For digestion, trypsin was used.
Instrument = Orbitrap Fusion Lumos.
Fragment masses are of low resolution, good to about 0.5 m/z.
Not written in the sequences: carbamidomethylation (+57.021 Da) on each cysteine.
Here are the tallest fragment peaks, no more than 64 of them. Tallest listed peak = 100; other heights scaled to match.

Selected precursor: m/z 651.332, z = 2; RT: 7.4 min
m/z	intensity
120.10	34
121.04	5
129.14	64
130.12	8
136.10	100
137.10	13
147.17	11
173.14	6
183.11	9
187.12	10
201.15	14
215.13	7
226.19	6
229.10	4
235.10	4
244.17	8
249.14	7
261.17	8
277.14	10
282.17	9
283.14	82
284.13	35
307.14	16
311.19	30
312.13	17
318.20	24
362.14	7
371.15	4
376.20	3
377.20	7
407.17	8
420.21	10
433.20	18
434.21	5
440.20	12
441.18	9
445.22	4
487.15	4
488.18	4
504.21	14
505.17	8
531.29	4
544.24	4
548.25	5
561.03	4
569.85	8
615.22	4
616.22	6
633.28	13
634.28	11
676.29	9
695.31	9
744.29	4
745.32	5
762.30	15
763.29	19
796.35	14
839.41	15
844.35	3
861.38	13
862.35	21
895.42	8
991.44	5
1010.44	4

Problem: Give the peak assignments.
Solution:
129.14	y1-H2O
120.10	imm F
307.14	y2
796.35	y6
147.17	y1
420.21	y3
695.31	y5
407.17	b3
895.42	y7
548.25	y4
1010.44	y8
531.29	y4-NH3

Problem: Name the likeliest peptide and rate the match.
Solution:
* YKDVTFQLCK - firm